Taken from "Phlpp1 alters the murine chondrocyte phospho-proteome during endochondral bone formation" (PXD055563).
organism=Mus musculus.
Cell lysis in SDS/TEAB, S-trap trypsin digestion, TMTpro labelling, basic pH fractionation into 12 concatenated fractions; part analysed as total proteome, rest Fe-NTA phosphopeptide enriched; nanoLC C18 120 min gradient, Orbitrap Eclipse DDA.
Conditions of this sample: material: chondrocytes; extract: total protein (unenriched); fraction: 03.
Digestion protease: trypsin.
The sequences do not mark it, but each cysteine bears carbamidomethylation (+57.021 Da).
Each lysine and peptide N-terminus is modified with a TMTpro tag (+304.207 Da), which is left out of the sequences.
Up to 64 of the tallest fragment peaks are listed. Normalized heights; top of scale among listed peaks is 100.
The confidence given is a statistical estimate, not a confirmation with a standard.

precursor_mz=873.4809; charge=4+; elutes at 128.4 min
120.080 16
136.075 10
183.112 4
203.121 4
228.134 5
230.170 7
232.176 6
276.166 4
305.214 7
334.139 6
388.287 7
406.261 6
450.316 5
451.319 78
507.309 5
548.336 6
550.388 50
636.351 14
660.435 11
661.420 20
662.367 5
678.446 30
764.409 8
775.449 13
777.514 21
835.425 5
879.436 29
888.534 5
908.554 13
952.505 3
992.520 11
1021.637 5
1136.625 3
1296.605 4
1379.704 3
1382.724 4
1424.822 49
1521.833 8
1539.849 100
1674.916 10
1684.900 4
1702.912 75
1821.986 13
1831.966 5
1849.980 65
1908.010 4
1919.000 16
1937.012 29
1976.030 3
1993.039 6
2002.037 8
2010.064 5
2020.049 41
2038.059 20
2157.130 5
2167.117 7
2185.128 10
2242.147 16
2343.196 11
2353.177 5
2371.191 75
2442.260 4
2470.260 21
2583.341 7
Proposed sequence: TTEQDLKDYFSTFGEVLMVQVK
Confidence: confident
Modifications: only the fixed ones | Chemical formula: C140[13C]21H255N29[15N]6O47S | Calculated monoisotopic mass: 3489.8887 Da | Matched intensity: 90% | Cleavages seen: 21 of 21 | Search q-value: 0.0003 | Source protein: TAR DNA-binding protein 43 (Tardbp, Q921F2) | Protein's organism: Mus musculus | Order not fixed by the main ion series: none
Peak identities:
120.080 16 imm. F
136.075 10 imm. Y
183.112 4 unknown
203.121 4 unknown
228.134 5 int. VQ
230.170 7 unknown
232.176 6 unknown
276.166 4 unknown
305.214 7 cleaved tag
334.139 6 int. FGE
388.287 7 unknown
406.261 6 b1
450.316 5 unknown
451.319 78 y1
507.309 5 b2
548.336 6 int. KD
550.388 50 y2
636.351 14 b3
660.435 11 y3-H2O
661.420 20 y3-NH3
662.367 5 unknown
678.446 30 y3
764.409 8 b4
775.449 13 unknown
777.514 21 y4
835.425 5 unknown
879.436 29 b5
888.534 5 unknown
908.554 13 y5
952.505 3 unknown
992.520 11 b6
1021.637 5 y6
1136.625 3 unknown
1296.605 4 unknown
1379.704 3 unknown
1382.724 4 unknown
1424.822 49 b7
1521.833 8 b8-H2O
1539.849 100 b8
1674.916 10 a9
1684.900 4 b9-H2O
1702.912 75 b9
1821.986 13 a10
1831.966 5 b10-H2O
1849.980 65 b10
1908.010 4 unknown
1919.000 16 b11-H2O
1937.012 29 b11
1976.030 3 unknown
1993.039 6 unknown
2002.037 8 unknown
2010.064 5 a12
2020.049 41 b12-H2O
2038.059 20 b12
2157.130 5 a13
2167.117 7 b13-H2O
2185.128 10 b13
2242.147 16 b14
2343.196 11 a15
2353.177 5 b15-H2O
2371.191 75 b15
2442.260 4 a16
2470.260 21 b16
2583.341 7 b17